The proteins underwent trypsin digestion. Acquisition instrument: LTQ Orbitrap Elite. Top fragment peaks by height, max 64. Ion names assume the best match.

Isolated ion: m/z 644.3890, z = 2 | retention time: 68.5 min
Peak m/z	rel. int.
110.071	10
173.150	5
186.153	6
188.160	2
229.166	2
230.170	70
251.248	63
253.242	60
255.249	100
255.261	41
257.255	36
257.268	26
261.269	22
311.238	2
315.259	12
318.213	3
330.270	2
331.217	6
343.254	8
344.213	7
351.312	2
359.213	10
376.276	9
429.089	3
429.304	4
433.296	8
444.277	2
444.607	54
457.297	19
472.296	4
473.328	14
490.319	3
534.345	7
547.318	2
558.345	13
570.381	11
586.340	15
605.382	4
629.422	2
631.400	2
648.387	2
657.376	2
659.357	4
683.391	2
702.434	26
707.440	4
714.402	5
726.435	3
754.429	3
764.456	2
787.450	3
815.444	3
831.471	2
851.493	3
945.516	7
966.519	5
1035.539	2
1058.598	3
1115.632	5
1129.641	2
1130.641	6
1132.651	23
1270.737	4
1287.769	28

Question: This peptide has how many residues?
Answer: Number of residues: 8.

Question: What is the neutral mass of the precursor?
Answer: It is 1286.763 Da, since (m/z − 1.00728) × 2 gives that value.

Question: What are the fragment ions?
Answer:
y1 376.276
y2 433.296
y3 534.345
y4 605.382
y5 702.434
y6 831.471
y7 945.516
b1 343.254
b2 457.297
b3 586.340
b4 683.391
b5 754.429
a1 315.259
a2 429.304
a3 558.345
a5 726.435
precursor 1287.769
tag ion 230.170

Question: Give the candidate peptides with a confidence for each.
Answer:
* [TMT6plex]-INEPATGK[TMT6plex] (prob. 0.99)

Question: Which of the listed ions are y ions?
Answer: y1, y2, y3, y4, y5, y6 and y7.

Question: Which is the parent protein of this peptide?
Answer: 4-hydroxyphenylpyruvate dioxygenase (A0A3Q2E635), residues 241 to 248 (other genes whose proteins hold it: 2).